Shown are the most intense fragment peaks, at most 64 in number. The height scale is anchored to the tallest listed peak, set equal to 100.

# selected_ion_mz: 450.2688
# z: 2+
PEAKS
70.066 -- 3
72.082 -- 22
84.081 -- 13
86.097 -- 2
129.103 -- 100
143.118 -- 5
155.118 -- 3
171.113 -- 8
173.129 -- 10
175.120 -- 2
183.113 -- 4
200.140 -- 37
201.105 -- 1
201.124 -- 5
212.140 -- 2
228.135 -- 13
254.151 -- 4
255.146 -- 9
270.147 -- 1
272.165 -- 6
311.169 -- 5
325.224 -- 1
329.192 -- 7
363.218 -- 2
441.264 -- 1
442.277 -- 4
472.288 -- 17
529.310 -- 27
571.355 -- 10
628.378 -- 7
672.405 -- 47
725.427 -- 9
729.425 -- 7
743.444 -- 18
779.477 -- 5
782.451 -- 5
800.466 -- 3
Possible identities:
- GTLVSLGPR | leaning, 80%
- GLTVSLGPR | doubtful, 15%
The peaks leave doubt about the order of one residue pair.
Annotation (best match): y1 175.120, y3 329.192, y4 442.277, y5 529.310, b3 272.165, b6 571.355, b7 628.378, b8 725.427, y2-17 255.146, b3-18 254.151, parent-18^2+ 441.264, immonium P 70.066, immonium V 72.082, immonium L/I 86.097

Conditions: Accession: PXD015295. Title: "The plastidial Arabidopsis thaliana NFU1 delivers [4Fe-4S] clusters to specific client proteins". Source organism: Arabidopsis thaliana. Proteolysis: trypsin. Analysis was carried out on Q Exactive. Peaks come from MaxQuant's processed lists, in which most multiply charged fragments are given as 1+.